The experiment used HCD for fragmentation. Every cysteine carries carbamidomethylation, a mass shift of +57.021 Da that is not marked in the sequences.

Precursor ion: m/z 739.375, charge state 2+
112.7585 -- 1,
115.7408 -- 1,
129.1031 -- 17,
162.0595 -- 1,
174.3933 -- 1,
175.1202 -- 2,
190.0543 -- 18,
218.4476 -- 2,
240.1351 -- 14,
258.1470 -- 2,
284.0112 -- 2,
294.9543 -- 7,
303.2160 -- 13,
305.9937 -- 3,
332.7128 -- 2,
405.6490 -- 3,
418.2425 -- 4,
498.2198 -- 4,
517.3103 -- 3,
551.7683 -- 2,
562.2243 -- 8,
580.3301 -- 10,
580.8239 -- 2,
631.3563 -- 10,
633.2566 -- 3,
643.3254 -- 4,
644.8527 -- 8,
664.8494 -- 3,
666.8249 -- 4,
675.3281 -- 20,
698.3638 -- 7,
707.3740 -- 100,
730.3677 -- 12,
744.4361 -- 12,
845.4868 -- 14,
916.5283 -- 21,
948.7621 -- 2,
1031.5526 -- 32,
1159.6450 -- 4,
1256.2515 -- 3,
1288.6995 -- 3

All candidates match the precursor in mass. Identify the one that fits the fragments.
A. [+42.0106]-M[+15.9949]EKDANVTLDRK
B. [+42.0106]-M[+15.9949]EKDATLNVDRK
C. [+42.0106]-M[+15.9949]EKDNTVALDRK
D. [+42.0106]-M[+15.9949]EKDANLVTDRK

B, i.e. [+42.0106]-M[+15.9949]EKDATLNVDRK.

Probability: 0.99
Peak identities:
707.3740: precursor-CH4SO^2+
1031.5526: y9
916.5283: y8
190.0543: b1
129.1031: y1-H2O
240.1351: internal-EK-H2O
845.4868: y7
303.2160: y2
744.4361: y6
730.3677: precursor-H2O^2+
631.3563: y5
580.3301: y10^2+
562.2243: b4
644.8527: y11^2+
1159.6450: y10
418.2425: y3
498.2198: b4-CH4SO
1288.6995: y11
517.3103: y4
633.2566: b5
258.1470: internal-EK
162.0595: a1